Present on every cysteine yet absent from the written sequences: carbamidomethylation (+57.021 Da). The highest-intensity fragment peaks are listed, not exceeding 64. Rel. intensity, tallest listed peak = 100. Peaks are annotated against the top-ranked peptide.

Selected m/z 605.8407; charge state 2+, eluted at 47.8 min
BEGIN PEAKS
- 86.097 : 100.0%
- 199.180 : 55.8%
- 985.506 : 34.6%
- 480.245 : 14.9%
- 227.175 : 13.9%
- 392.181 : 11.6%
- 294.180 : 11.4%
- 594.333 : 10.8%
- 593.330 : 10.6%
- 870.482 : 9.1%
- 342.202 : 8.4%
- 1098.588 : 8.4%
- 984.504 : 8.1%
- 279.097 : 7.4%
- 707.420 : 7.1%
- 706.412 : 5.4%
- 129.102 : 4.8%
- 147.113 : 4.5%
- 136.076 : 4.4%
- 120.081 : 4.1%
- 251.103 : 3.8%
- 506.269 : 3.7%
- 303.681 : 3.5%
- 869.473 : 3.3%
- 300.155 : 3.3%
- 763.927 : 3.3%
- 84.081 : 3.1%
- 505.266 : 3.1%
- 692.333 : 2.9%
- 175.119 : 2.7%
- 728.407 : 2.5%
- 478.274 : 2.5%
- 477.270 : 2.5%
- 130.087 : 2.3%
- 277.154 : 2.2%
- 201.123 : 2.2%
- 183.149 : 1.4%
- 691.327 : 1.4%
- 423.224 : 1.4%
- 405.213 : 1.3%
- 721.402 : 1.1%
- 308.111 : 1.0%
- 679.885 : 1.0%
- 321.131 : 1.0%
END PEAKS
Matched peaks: 147.113: y1, 294.180: y2, 423.224: y3, 480.245: y4, 593.330: y5, 706.412: y6, 869.473: y7, 984.504: y8, 227.175: b2, 342.202: b3, 505.266: b4, 129.102: y1-18, 130.087: y1-17, 277.154: y2-17, 405.213: y3-18, 199.180: a2, 477.270: a4, 251.103: int. DY-28, 279.097: int. DY, 300.155: int. IGE, 392.181: int. IDY, 84.081: imm K-17, 86.097: imm L/I, 120.081: imm F, 136.076: imm Y
ID: IIDYIIGEFK
Probability correct: 0.50
Close rivals: IIDYLIGEFK (0.50)
I/L variants: identical fragment masses.

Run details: Taxonomy: Burkholderia sp. H5.7(2011). The proteins underwent trypsin digestion. The instrument in this experiment was Q Exactive.